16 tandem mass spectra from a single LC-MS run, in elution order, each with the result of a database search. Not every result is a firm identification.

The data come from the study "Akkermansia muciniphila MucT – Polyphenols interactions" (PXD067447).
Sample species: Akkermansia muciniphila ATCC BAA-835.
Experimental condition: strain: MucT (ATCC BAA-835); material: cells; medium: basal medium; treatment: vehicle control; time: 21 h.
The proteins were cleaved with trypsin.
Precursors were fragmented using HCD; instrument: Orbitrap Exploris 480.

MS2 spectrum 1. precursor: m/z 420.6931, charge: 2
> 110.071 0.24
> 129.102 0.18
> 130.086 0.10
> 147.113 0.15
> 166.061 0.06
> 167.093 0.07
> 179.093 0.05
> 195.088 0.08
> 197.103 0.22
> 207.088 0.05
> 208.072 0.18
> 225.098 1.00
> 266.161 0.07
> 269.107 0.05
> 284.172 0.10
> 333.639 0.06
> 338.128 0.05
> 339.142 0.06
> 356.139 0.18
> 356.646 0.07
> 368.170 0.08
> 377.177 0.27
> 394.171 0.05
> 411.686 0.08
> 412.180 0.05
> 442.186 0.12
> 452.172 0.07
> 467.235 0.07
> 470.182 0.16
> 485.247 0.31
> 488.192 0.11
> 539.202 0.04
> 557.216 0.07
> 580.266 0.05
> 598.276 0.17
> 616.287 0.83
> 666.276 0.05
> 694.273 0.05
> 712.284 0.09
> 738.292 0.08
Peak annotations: 147.113 = y1, 284.172 = y2, 485.247 = y5, 616.287 = y6, 377.177 = y7++, 225.098 = b2, 356.139 = b3, 470.182 = b5, 557.216 = b6, 694.273 = b7, 129.102 = y1-H2O, 130.086 = y1-NH3, 266.161 = y2-H2O, 467.235 = y5-H2O, 598.276 = y6-H2O, 368.170 = y7-H2O++, 338.128 = b3-H2O, 452.172 = b5-H2O, 539.202 = b6-H2O, 197.103 = a2, 442.186 = a5, 666.276 = a7, 411.686 = precursor-H2O++, 412.180 = precursor-NH3++, 269.107 = int. HM, 339.142 = int. GGSH, 110.071 = imm. H
Peptide call: SHMGGSHK
Certainty: very high, 99%
Next best: none

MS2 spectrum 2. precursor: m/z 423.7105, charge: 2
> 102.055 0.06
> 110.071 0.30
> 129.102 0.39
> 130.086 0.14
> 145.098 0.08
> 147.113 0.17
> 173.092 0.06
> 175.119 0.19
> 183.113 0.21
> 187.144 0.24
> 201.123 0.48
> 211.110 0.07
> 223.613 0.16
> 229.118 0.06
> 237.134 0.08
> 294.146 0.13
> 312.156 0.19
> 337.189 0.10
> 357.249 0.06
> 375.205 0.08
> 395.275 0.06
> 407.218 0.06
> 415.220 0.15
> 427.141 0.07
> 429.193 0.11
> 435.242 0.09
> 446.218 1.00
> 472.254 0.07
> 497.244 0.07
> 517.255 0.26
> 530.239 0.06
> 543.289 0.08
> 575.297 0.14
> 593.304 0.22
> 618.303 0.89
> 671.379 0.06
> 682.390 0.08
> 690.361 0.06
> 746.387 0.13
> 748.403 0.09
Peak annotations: 175.119 = y1, 446.218 = y3, 517.255 = y4, 618.303 = y5, 229.118 = b2, 429.193 = y3-NH3, 211.110 = b2-H2O, 312.156 = b3-H2O, 102.055 = a1, 201.123 = a2, 145.098 = int. TA-CO, 173.092 = int. TA
Peptide call: EVTAPC(+71.04)R
Certainty: moderate, 75%
Next best: something unlisted - very low, 25%

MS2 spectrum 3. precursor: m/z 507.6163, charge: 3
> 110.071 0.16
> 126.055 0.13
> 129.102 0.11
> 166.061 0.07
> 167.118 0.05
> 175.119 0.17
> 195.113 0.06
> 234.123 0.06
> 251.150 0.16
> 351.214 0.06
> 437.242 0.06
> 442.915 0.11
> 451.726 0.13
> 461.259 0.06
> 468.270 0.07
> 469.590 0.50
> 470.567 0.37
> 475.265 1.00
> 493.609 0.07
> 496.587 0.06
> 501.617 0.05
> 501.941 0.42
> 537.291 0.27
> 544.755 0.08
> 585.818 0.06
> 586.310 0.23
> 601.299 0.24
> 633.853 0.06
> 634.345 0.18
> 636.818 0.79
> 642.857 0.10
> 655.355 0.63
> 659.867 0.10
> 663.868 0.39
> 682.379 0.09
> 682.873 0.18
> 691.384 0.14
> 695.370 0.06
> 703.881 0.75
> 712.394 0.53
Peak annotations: 175.119 = y1, 586.310 = y4, 537.291 = y8++, 663.868 = y10++, 442.915 = y10+++, 712.394 = y11++, 475.265 = y11+++, 195.113 = b2, 468.270 = b8++, 655.355 = y10-NH3++, 703.881 = y11-NH3++, 167.118 = a2, 501.617 = precursor-H2O+++, 501.941 = precursor-NH3+++, 351.214 = int. PPR, 682.379 = int. PPRPPH, 110.071 = imm. H
Peptide call: PPPRPPHRPQWR
Certainty: moderate, 80%
Next best: something unlisted - very low, 20%

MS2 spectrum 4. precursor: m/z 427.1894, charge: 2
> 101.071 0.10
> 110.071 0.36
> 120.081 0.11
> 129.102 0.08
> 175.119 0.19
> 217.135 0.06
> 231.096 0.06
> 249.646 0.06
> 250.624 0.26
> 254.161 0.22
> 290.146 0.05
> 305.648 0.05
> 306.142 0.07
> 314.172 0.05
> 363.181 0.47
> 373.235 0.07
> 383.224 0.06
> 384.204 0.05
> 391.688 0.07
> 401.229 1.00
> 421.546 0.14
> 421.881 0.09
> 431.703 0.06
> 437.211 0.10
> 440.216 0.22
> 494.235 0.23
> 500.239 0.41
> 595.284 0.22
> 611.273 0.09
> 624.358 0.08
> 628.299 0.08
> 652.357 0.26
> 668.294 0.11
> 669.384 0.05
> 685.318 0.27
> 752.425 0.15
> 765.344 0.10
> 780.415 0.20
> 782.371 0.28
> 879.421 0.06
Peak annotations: 175.119 = y1, 290.146 = y2, 437.211 = y3, 494.235 = y4, 595.284 = y5, 231.096 = a2, 120.081 = imm. F
Peptide call: EETGFDR
Certainty: high, 90%
Next best: none

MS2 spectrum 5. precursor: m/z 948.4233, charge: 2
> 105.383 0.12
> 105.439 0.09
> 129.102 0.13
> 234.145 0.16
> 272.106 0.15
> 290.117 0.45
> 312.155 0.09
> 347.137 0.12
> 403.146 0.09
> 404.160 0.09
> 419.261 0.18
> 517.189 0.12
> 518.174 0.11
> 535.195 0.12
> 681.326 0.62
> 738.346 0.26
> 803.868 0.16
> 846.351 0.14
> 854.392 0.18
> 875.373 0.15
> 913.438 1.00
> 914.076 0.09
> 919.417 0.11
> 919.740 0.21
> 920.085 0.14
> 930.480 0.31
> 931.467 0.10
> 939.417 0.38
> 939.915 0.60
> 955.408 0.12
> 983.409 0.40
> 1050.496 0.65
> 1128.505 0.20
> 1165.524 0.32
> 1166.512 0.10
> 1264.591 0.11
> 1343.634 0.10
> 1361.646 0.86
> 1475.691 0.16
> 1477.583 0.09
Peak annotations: 234.145 = y2, 419.261 = y4, 913.438 = y10, 1050.496 = y11, 1165.524 = y12, 1264.591 = y13, 1361.646 = y14, 681.326 = y14++, 1475.691 = y15, 738.346 = y15++, 803.868 = y16++, 854.392 = y17++, 290.117 = b3, 535.195 = b5, 846.351 = b8, 983.409 = b9, 1477.583 = b15, 875.373 = b18++, 129.102 = y1-H2O, 1343.634 = y14-H2O, 272.106 = b3-H2O, 403.146 = b4-H2O, 517.189 = b5-H2O, 518.174 = b5-NH3, 955.408 = a9, 939.417 = precursor-H2O++, 939.915 = precursor-NH3++, 312.155 = int. PVD, 347.137 = int. TMN
Peptide call: GMTMNPVDHPN(-17.03)GGGEGKSK
Certainty: moderate, 70%
Next best: something unlisted - very low, 30%

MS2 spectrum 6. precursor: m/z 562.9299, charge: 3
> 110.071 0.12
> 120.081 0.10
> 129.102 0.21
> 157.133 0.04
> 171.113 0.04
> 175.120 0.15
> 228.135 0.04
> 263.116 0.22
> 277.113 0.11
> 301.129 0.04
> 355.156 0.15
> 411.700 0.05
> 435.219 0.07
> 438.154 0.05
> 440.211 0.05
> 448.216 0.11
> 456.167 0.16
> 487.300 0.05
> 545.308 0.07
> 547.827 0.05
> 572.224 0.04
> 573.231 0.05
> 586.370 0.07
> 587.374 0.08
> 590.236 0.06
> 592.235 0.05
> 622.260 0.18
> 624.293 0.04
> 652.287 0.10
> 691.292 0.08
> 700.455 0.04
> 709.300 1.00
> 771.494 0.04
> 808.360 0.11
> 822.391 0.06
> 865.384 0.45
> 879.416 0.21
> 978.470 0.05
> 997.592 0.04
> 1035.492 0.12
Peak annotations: 175.120 = y1, 448.216 = y4, 622.260 = y5, 808.360 = y7, 865.384 = y8, 1035.492 = y10, 456.167 = b5, 277.113 = b6++, 652.287 = b7, 709.300 = b8, 355.156 = b8++, 822.391 = b9, 411.700 = b9++, 879.416 = b10, 440.211 = b10++, 978.470 = b11, 438.154 = b5-H2O, 691.292 = b8-H2O, 624.293 = a7, 171.113 = int. GL, 228.135 = int. GLG, 110.071 = imm. H
Peptide call: HGASCPVGLGVSC(+71.04)SADR
Certainty: high, 90%
Next best: none

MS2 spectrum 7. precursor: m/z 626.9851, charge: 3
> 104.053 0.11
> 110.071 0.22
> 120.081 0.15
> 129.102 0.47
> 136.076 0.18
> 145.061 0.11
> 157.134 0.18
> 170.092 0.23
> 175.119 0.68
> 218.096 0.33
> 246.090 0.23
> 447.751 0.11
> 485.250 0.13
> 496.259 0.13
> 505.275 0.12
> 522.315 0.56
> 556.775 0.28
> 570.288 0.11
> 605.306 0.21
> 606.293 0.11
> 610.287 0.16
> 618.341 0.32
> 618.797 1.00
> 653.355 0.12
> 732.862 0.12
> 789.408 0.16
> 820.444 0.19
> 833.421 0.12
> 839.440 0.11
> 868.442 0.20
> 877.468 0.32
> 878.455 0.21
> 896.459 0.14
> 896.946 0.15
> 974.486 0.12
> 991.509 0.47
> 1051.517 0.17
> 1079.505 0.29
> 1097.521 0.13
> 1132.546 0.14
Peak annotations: 175.119 = y1, 522.315 = y4, 653.355 = y5, 839.440 = y15++, 896.459 = y17++, 145.061 = b2, 732.862 = y13-NH3++, 789.408 = y14-NH3++, 104.053 = imm. M, 110.071 = imm. H, 120.081 = imm. F
Peptide call: SGGT(-18.01)IRPGFEGGQMPLHR
Certainty: very low, 20%
Next best: SGGTIRPGFE(-18.01)GGQMPLHR - very low, 15%; something unlisted - moderate, 65%

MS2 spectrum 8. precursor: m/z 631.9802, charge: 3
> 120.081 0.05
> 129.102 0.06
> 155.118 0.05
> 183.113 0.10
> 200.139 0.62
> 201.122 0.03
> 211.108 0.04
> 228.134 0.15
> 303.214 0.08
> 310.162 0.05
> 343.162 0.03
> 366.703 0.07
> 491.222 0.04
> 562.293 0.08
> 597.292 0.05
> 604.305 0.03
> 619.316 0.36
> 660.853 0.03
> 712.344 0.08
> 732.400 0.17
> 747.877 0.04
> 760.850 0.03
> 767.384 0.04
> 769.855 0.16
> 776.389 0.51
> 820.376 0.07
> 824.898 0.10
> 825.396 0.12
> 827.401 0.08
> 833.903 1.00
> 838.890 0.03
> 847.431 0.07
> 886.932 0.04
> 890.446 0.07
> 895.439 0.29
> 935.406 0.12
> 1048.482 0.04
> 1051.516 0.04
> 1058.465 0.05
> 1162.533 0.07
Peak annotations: 303.214 = y2, 562.293 = y5, 619.316 = y6, 310.162 = y6++, 732.400 = y7, 366.703 = y7++, 847.431 = y8, 1051.516 = y10, 660.853 = y12++, 747.877 = y13++, 776.389 = y14++, 833.903 = y15++, 890.446 = y16++, 228.134 = b2, 343.162 = b3, 1162.533 = b10, 129.102 = y1-H2O, 767.384 = y14-H2O++, 824.898 = y15-H2O++, 211.108 = b2-NH3, 825.396 = b7-H2O, 200.139 = a2, 120.081 = imm. F
Peptide call: NLDGC(+71.04)RIGFDLGGSDRK
Certainty: high, 90%
Next best: none

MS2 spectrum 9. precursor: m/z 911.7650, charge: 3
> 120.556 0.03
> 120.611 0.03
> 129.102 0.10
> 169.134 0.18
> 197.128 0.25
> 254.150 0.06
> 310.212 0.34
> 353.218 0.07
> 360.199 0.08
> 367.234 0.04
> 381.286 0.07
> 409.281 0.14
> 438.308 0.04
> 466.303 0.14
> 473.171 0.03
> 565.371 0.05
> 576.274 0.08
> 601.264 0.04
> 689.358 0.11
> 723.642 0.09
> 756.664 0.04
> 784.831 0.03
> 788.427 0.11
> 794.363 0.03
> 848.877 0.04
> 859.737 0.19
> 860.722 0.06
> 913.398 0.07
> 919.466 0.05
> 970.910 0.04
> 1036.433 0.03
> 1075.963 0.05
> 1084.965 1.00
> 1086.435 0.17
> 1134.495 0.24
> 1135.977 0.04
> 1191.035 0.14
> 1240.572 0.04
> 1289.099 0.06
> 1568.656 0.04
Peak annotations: none
Peptide call: none found

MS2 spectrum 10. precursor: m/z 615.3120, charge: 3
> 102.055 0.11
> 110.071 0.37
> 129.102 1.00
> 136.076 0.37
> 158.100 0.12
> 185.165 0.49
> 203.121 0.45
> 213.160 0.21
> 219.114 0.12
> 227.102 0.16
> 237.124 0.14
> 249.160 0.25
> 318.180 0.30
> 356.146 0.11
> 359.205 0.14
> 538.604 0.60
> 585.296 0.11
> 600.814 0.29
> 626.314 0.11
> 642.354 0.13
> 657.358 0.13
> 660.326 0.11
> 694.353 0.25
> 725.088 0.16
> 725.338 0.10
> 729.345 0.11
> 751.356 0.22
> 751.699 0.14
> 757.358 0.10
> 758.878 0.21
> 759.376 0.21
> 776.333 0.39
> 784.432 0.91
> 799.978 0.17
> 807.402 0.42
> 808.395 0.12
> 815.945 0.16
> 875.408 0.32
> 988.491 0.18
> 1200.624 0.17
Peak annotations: 359.205 = y3, 776.333 = y7, 875.408 = y8, 988.491 = y9, 694.353 = y13++, 758.878 = y14++, 807.402 = y15++, 538.604 = y15+++, 203.121 = a2, 356.146 = int. PEE, 626.314 = int. PEEAAK, 102.055 = imm. E, 759.376 = y14++ isotope
Peptide call: MVPEEAAKIVGC(+71.04)ADSPR
Certainty: very low, 35%
Next best: something unlisted - moderate, 65%

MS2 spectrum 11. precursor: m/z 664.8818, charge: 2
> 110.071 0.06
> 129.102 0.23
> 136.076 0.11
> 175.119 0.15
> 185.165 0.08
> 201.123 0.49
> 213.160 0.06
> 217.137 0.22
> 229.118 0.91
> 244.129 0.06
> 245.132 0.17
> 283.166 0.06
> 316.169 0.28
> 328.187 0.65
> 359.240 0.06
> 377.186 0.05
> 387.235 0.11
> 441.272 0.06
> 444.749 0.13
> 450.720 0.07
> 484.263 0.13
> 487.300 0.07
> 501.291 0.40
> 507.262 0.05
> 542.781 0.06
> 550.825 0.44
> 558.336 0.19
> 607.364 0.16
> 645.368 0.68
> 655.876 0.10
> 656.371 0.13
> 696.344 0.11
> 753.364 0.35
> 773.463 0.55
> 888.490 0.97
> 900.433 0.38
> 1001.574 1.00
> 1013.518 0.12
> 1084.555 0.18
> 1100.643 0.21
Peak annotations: 175.119 = y1, 359.240 = y3, 487.300 = y4, 558.336 = y5, 645.368 = y6, 773.463 = y7, 387.235 = y7++, 888.490 = y8, 444.749 = y8++, 1001.574 = y9, 501.291 = y9++, 1100.643 = y10, 550.825 = y10++, 607.364 = y11++, 229.118 = b2, 328.187 = b3, 441.272 = b4, 201.123 = a2, 655.876 = precursor-H2O++, 656.371 = precursor-NH3++, 185.165 = int. LV-CO, 213.160 = int. LV, 244.129 = int. DK
Peptide call: DLVLDKSAQALR
Certainty: very high, 99%
Next best: none

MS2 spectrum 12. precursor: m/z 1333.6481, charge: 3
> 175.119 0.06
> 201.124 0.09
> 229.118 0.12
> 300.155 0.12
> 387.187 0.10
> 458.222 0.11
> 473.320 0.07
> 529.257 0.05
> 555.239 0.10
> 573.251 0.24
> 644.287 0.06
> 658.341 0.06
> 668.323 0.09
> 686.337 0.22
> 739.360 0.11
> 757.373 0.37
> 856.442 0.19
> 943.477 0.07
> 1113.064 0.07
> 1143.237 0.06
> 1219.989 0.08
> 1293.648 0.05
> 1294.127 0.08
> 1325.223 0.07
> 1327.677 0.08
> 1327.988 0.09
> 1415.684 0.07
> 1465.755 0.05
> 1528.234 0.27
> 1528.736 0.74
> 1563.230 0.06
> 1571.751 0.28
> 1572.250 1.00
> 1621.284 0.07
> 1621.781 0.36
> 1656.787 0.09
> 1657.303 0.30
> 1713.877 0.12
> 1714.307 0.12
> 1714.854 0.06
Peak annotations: 175.119 = y1, 473.320 = y4, 1293.648 = y23++, 1528.234 = y27++, 1571.751 = y28++, 1621.284 = y29++, 1656.787 = y30++, 229.118 = b2, 300.155 = b3, 387.187 = b4, 573.251 = b6, 686.337 = b7, 757.373 = b8, 856.442 = b9, 943.477 = b10, 1563.230 = y28-NH3++, 555.239 = b6-H2O, 668.323 = b7-H2O, 739.360 = b8-H2O, 201.124 = a2, 658.341 = a7, 1528.736 = y27++ isotope, 1572.250 = y28++ isotope, 1621.781 = y29++ isotope
Peptide call: DLASGELAVSPENESQFAQAREAFETQYAANAEGKLR via the M+1 peak
Certainty: low, 45%
Next best: DLASGELAVSPENESQFAQAREAFETQYAAN(+0.98)AEGKLR - very low, 10%; DLASGELAVSPENESQFAQ(+0.98)AREAFETQYAANAEGKLR - very low, 10%; DLASGELAVSPENESQFAQAREAFETQ(+0.98)YAANAEGKLR - very low, 10%; something unlisted - very low, 25%

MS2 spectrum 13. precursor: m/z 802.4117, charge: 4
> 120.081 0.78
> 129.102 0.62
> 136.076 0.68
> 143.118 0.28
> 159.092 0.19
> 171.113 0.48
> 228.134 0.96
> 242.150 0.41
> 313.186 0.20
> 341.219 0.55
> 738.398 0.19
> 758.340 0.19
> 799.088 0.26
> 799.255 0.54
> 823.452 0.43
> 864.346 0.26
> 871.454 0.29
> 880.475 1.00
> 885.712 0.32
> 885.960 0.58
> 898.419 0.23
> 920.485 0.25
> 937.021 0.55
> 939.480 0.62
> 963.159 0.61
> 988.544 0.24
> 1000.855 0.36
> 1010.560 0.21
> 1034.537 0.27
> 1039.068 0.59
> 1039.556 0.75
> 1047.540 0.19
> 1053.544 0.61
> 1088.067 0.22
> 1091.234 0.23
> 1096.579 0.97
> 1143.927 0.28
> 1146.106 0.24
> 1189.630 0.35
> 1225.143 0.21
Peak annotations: 738.398 = y13++, 823.452 = y15++, 880.475 = y16++, 937.021 = y17++, 1010.560 = y18++, 1039.068 = y19++, 1096.579 = y20++, 1146.106 = y21++, 1189.630 = y22++, 1225.143 = y23++, 171.113 = b2, 242.150 = b3, 313.186 = b4, 758.340 = b8, 129.102 = y1-H2O, 871.454 = y16-H2O++, 1088.067 = y20-NH3++, 898.419 = b10-H2O, 143.118 = a2, 228.134 = int. LN, 120.081 = imm. F
Peptide call: VAAAMGQEASVDGFLNGLNSLKEAC(+71.04)GVDKLK
Certainty: very low, 35%
Next best: something unlisted - moderate, 65%

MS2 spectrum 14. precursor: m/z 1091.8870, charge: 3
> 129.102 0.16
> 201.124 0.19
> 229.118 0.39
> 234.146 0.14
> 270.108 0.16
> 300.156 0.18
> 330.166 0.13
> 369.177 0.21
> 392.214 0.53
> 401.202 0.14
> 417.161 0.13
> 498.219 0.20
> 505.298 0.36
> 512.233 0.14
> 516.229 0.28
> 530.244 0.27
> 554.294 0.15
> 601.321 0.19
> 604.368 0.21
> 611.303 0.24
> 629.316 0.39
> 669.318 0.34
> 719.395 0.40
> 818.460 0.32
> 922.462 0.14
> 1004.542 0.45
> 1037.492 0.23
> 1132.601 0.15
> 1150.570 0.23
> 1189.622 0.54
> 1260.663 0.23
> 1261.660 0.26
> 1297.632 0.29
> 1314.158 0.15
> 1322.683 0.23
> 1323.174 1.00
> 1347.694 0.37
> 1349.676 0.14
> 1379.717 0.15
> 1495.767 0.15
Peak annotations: 234.146 = y2, 392.214 = y4, 505.298 = y5, 604.368 = y6, 719.395 = y7, 818.460 = y8, 1004.542 = y9, 1132.601 = y10, 1189.622 = y11, 1260.663 = y12, 1347.694 = y13, 229.118 = b2, 300.156 = b3, 516.229 = b5, 629.316 = b6, 1297.632 = b13, 129.102 = y1-H2O, 1314.158 = y26-NH3++, 369.177 = b4-H2O, 498.219 = b5-H2O, 611.303 = b6-H2O, 201.124 = a2, 601.321 = a6, 270.108 = int. DPG, 330.166 = int. SEL, 401.202 = int. ASEL, 417.161 = int. EASE, 554.294 = int. PAEGAK, 1261.660 = y12 isotope
Peptide call: VEASELPAEGAKDPGVDLFSAGQWVDVIGTSK via the M+1 peak
Certainty: high, 90%
Next best: none

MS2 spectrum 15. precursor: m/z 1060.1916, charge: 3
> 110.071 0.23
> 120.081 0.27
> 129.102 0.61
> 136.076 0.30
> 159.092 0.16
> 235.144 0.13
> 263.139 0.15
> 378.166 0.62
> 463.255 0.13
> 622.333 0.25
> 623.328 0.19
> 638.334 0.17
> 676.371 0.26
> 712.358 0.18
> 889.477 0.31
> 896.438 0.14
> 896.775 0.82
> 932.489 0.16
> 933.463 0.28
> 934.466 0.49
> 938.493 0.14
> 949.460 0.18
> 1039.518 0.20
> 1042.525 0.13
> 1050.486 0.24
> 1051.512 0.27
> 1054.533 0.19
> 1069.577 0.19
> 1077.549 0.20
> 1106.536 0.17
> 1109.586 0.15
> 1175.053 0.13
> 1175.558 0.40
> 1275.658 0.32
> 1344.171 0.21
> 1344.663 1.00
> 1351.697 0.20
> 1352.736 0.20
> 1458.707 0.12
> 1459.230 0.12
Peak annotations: 622.333 = y5, 712.358 = y12++, 949.460 = y16++, 1050.486 = y18++, 1175.558 = y20++, 1344.663 = y23++, 934.466 = y24+++, 1458.707 = y25++, 263.139 = b2, 378.166 = b3, 235.144 = a2, 110.071 = imm. H, 136.076 = imm. Y
Peptide call: YVDIPLQHISDN(+0.98)MLDAMQRVTDGNYIR
Certainty: moderate, 70%
Next best: YVDIPLQHISDNMLDAMQRVTDGNYIR via the M+1 peak - very low, 10%; something unlisted - very low, 20%

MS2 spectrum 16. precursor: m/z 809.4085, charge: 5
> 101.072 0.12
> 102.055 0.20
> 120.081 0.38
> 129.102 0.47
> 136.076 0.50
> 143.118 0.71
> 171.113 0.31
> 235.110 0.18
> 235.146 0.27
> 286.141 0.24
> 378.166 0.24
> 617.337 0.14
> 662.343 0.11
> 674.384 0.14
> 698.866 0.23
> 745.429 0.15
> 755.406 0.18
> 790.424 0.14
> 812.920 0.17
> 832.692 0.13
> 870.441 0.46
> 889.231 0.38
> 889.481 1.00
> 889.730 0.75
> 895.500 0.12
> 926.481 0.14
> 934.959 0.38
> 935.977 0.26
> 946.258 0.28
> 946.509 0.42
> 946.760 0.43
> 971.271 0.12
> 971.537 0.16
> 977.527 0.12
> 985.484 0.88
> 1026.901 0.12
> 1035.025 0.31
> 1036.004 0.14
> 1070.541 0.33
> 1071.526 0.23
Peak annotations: 790.424 = y6, 617.337 = y10++, 698.866 = y11++, 755.406 = y12++, 812.920 = y13++, 870.441 = y14++, 934.959 = y15++, 985.484 = y16++, 1035.025 = y17++, 1070.541 = y18++, 171.113 = b2, 286.141 = b3, 143.118 = a2, 101.072 = imm. Q, 102.055 = imm. E, 120.081 = imm. F, 136.076 = imm. Y
Peptide call: GLDFEEEFLQEKPDILAVTEDDLYSDIKKELC(+71.04)AR
Certainty: very low, 35%
Next best: something unlisted - moderate, 65%